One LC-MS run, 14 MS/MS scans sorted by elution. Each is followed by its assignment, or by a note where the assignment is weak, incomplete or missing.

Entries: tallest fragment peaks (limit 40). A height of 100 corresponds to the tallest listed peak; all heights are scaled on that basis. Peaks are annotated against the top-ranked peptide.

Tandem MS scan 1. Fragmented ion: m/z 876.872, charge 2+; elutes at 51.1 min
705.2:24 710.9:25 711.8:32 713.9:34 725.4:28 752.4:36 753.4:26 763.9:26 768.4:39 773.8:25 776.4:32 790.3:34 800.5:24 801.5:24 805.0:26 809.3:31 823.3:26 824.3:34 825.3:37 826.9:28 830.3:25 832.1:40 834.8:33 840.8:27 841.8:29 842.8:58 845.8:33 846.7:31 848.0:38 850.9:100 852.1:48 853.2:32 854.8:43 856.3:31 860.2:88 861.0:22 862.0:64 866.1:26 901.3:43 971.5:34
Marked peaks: -
Best hit: unknown

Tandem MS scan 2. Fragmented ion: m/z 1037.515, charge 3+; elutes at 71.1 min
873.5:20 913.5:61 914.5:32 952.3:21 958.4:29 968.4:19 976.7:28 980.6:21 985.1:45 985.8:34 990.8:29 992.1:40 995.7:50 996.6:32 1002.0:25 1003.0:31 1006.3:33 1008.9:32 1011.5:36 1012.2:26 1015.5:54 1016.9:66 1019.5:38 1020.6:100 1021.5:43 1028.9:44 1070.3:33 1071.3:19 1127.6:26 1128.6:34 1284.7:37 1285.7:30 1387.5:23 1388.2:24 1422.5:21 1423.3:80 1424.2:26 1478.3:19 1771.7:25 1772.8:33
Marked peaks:
mz,ion
913.5,b16^2
1015.5,y9
1020.6,y19^2
1070.3,b9
1071.3,b9+i
1127.6,y21^2 or b10
1128.6,y10
1284.7,y12
1285.7,y12+i
1387.5,y25^2
1422.5,y26^2
Best hit: HQAFENEVN(deam)GRAEQVDGVINLGNSLIER at M+1
P(correct): 30%
Other contenders: HQAFEN(deam)EVN(deam)GRAEQVDGVINLGNSLIER [15%]

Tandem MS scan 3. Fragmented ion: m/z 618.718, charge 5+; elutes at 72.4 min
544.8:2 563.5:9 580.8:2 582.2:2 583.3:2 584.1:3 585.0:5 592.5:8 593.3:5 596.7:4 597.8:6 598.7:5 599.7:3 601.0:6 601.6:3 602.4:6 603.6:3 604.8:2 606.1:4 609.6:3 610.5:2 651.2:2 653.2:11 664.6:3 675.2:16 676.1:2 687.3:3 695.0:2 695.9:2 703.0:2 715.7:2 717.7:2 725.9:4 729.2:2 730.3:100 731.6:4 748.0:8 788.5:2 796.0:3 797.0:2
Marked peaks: -
Best hit: unassigned

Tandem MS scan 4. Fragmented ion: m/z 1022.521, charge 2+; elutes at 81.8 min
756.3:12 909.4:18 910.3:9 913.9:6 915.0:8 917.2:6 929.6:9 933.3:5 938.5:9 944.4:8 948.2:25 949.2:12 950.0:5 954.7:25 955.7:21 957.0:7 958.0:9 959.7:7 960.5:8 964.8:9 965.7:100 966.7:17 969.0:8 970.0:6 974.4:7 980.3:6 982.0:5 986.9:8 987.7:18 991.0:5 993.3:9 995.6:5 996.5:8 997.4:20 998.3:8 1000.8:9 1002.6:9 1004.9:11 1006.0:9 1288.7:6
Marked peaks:
mz,ion
756.3,y6
1002.6,b9
1288.7,b12
Best hit: (cam)-SVQALIADFQGTPTFTYK
P(correct): 25%
Other contenders: ESSKKM(ox)DSPGALQTNPPLK [15%]

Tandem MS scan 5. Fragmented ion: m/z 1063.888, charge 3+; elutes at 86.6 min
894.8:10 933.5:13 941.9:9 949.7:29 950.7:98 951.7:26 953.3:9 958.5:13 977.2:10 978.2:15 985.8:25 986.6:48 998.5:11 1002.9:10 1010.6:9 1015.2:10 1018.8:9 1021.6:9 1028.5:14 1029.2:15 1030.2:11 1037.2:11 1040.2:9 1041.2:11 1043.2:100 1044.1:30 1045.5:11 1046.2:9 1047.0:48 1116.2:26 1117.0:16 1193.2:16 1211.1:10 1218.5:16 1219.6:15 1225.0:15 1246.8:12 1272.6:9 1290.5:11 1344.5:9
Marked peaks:
mz,ion
894.8,b17^2
950.7,y17^2
958.5,b9
986.6,y18^2
1043.2,y19^2
1344.5,b25^2 or y24^2
Best hit: TAELSPFIVFIAPTDQGTQTEALQQLQKD
P(correct): 60%

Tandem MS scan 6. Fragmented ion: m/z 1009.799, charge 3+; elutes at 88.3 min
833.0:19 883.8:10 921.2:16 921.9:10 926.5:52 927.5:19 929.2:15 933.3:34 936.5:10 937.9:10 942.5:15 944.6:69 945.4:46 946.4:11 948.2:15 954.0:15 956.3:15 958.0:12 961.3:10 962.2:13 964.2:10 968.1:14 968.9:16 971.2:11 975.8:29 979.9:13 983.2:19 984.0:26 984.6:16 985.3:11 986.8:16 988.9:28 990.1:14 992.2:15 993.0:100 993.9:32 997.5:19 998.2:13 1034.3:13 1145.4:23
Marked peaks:
mz,ion
833.0,y13^2
954.0,y15^2
997.5,y16^2
Best hit: SFVQNYPVVSIEDPFDQDD(cam)WGAWQK
P(correct): 5%
Other contenders: (cam)-SFVQNYPVVSIEDPFDQDDWGAWQK [5%]; SFVQNYPVVSIED(cam)PFDQDDWGAWQK [5%]; SFVQNYPVVSIEDPFDQD(cam)DWGAWQK [5%]

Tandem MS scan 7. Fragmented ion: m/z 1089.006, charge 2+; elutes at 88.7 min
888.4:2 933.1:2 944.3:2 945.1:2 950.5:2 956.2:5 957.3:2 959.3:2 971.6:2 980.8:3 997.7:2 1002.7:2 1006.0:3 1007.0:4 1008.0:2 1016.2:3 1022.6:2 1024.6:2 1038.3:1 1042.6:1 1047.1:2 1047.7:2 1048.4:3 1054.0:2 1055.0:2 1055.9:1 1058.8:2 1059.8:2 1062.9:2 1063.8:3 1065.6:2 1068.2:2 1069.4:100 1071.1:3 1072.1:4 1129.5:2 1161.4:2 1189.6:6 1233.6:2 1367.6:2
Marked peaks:
mz,ion
1048.4,b9
Best hit: GEELDEDLFLQLTGGH(cam)EAF
P(correct): 30%
Other contenders: GEELDEDLFLQLTGGHE(cam)AF [5%]

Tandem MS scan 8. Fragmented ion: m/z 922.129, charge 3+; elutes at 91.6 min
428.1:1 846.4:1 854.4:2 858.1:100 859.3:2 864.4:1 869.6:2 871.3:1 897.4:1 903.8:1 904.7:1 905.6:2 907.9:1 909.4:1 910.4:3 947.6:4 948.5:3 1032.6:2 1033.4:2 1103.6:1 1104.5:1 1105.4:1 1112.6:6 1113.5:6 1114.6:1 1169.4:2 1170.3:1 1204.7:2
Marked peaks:
mz,ion
854.4,b8-17
947.6,y16^2
1032.6,y18^2
1112.6,y19^2
Best hit: DLQAIC(cam)GLSC(cam)DELSSM(cam)VLELKGLR
P(correct): 10%
Other contenders: DLQAIC(cam)GLSC(cam)D(cam)ELSSMVLELKGLR [10%]; DLQAIC(cam)GLSC(cam)DE(cam)LSSMVLELKGLR [5%]; DLQAIC(cam)GLSC(cam)DELSSMVLELK(cam)GLR [5%]

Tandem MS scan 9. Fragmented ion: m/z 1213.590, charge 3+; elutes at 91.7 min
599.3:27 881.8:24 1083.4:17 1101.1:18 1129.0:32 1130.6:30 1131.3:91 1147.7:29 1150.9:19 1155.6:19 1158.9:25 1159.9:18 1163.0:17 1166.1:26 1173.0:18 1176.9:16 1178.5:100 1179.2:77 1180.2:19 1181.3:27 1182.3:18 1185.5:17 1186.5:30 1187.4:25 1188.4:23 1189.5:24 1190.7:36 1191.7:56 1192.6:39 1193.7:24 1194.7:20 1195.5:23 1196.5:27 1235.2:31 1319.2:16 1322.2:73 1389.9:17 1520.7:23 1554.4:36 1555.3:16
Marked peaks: -
Best hit: no reliable match

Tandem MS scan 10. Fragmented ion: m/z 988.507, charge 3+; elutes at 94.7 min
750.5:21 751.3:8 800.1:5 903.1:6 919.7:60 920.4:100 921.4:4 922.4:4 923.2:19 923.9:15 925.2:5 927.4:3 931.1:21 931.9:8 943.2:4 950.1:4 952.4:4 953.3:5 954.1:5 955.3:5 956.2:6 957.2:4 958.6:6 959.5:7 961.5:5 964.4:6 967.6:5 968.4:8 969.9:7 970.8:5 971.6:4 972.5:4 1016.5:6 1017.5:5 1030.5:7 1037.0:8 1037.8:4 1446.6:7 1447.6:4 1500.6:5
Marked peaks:
mz,ion
750.5,y14^2
800.1,y15^2
919.7,b8
959.5,y9
1016.5,y10
Best hit: (cam)-GLYGINEDVFLSVPC(cam)ILGQNGISDVVK
P(correct): 35%

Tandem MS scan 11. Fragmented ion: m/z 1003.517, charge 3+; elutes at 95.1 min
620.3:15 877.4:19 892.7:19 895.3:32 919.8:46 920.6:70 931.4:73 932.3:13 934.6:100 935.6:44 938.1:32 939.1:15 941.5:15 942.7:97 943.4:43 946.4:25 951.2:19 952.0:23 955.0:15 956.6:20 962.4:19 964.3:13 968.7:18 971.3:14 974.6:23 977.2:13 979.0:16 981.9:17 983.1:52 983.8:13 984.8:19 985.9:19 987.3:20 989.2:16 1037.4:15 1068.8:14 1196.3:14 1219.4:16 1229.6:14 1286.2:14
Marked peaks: -
Best hit: not identified

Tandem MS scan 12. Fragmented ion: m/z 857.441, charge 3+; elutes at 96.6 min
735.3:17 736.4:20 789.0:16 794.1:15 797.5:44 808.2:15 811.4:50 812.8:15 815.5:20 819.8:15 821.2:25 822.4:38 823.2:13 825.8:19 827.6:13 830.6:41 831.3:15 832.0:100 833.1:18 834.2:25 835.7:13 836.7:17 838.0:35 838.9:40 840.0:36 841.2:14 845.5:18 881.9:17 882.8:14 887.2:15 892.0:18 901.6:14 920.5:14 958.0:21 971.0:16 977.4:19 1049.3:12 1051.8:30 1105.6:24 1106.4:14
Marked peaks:
mz,ion
797.5,b13^2
830.6,y8
971.0,b16^2
977.4,y9
1049.3,y18^2
1105.6,y19^2 or b19^2
Best hit: (cam)-FGVLFQDDRC(cam)ANLFEALVGTLK
P(correct): 30%

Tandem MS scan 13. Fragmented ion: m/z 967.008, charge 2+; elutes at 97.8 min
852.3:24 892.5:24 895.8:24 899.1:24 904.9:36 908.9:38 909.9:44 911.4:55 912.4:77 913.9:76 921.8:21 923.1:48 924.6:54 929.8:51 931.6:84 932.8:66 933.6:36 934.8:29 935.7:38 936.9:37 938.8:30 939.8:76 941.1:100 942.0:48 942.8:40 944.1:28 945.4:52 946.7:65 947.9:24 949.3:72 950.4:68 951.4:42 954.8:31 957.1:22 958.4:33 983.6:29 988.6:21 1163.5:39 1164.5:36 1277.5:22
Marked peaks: -
Best hit: no reliable match

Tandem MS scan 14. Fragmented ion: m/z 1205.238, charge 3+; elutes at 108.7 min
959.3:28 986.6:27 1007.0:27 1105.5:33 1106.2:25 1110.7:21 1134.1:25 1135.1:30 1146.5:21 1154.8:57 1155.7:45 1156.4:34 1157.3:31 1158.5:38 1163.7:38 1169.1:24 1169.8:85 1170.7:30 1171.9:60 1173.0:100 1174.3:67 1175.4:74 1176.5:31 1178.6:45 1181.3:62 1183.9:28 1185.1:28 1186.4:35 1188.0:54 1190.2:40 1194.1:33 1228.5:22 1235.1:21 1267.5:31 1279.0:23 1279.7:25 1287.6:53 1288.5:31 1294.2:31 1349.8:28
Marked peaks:
mz,ion
959.3,y8
1007.0,b17^2
1163.7,b20^2
1171.9,y20^2
1174.3,y10
1228.5,y21^2
1287.6,y11
1288.5,y11+i
Best hit: IIDLEEAEDEIEDIQQEITVLSQC(cam)DSSYVTK at M+1
P(correct): 60%

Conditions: The enzyme used for digestion was trypsin. Dissociation method: CID. Fragment tolerance: 0.5 m/z.